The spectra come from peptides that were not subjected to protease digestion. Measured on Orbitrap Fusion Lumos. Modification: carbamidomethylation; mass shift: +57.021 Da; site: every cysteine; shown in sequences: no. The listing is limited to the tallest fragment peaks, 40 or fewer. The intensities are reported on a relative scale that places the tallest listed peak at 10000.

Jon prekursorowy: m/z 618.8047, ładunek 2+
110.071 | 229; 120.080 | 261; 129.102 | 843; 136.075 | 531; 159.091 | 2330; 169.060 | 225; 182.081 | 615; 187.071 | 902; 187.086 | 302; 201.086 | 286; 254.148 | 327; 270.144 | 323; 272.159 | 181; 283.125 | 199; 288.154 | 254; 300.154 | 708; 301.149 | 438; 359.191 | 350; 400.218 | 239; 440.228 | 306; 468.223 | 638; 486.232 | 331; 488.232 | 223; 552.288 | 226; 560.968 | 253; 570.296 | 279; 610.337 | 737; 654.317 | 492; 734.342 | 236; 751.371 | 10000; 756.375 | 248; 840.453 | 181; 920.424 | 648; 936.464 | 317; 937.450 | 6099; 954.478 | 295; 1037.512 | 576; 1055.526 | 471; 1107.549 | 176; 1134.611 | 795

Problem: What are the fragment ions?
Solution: 182.081 -> y(1) +Y, 283.125 -> y(2) +T, 654.317 -> y(5) +RQS, 751.371 -> y(6) +P, 937.450 -> y(7) +W, 1107.549 -> y(9) +GI, 187.071 -> b(2) +EG, 300.154 -> b(3) +I, 486.232 -> b(4) +W, 954.478 -> b(8), 1055.526 -> b(9) +T, 734.342 -> y(6)-NH3, 920.424 -> y(7)-NH3, 169.060 -> b(2)-H2O, 468.223 -> b(4)-H2O, 936.464 -> b(8)-H2O, 1037.512 -> b(9)-H2O, 272.159 -> a(3), 570.296 -> int(PRQST), 136.075 -> immonium Y, 159.091 -> immonium W

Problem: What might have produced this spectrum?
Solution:
1. EGIWPRQSTY (0.99)

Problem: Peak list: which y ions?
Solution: y1, y2, y5, y6, y7 and y9.

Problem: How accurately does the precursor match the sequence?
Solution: theoretical_mz=618.8040; error=+1.1 ppm.